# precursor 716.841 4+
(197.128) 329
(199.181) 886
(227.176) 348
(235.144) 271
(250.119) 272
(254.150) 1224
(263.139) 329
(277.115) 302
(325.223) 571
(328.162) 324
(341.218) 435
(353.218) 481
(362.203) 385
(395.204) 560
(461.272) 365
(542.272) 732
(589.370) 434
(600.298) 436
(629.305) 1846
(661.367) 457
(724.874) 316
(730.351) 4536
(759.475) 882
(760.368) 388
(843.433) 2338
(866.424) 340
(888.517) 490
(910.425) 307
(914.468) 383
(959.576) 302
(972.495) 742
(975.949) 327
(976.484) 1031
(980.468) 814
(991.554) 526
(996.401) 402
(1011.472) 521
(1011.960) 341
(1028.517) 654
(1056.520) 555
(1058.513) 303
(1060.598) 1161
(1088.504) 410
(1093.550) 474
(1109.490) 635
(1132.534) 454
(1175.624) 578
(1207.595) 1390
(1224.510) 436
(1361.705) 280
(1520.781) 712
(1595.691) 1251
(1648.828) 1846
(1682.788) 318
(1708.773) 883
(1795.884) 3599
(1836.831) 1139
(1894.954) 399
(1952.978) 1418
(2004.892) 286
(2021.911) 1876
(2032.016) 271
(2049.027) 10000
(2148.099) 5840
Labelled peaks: 730.351 = y6 | 843.433 = y7 | 2021.911 = b18 | 629.305 = y5 | 1952.978 = y17-NH3 | 1595.691 = b14 | 1836.831 = b16 | 1708.773 = b15 | 542.272 = y4 | 1028.517 = y9 | 1109.490 = b10 | 395.204 = y3 | 1011.472 = b18 2+ | 1224.510 = b11 | 996.401 = b9 | 914.468 = y8 | 975.949 = b17 2+ | 2004.892 = b18-NH3 | 250.119 = a2
Top hit: NYDRDSSGTIDKNELQNALTSFGYR
How sure: 0.99
Molecular formula: C121H186N36O45; Monoisotopic mass: 2863.3373 Da; Matched intensity: 32%; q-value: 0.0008; Neutral mass: 2863.335 Da; Order taken from the database: N1-T9, K12-E14, G23-R25

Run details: Sample organism: Nematostella vectensis. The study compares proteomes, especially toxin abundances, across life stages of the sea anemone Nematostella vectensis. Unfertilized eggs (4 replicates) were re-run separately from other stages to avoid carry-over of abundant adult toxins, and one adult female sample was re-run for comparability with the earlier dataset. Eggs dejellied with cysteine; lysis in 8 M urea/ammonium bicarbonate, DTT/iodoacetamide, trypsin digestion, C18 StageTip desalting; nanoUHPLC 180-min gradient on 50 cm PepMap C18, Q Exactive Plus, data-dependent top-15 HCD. Proteolysis was carried out with trypsin. The software merged each recognised isotope cluster into one peak at charge 1.